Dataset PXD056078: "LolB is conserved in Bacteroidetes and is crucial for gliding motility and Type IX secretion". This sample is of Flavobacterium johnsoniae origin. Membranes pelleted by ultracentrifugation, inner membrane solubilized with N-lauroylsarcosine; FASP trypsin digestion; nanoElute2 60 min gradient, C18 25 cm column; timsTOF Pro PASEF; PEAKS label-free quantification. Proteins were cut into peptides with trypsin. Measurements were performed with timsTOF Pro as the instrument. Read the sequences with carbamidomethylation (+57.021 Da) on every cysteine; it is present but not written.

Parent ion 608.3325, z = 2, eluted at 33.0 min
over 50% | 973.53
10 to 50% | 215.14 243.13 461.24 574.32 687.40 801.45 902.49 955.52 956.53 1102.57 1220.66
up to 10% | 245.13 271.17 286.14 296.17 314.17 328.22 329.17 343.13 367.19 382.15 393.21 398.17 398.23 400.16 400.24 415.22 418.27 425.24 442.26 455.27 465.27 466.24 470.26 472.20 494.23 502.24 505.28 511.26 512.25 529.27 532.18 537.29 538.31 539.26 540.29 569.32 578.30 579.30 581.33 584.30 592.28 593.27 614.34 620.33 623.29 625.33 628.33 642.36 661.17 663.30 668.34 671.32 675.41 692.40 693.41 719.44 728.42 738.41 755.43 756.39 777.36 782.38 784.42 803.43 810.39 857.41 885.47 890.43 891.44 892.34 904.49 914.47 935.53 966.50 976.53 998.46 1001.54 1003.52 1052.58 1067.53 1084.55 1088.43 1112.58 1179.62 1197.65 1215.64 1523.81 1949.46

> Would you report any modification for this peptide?
Modifications to report: none.

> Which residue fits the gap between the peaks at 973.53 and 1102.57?
For a gap of 129.04, the match is glutamate (E), with residue mass 129.04.

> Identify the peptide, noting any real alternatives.
1. LEATNLLNEAK (99%)

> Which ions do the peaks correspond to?
ion	m/z
a2	215.14
b2	243.13
b3	314.17
b4	415.22
y4	461.24
internal-LLNE	470.26
b5-H2O	511.26
b5	529.27
y5	574.32
b6	642.36
y6	687.40
b7-NH3	738.41
b7	755.43
y7-NH3	784.42
y7	801.45
y8-NH3	885.47
y8	902.49
y9-H2O	955.52
y9-H2O isotope	956.53
y9	973.53
y10-H2O	1084.55
y10	1102.57

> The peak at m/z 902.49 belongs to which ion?
m/z: 902.49 | Ion: y8 | Description: the last 8 residues (TNLLNEAK), charge 1+

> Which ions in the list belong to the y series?
y4, y5, y6, y7, y8, y9 and y10.

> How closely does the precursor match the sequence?
By calculation the m/z is 608.3326, which means an error of -0.2 ppm.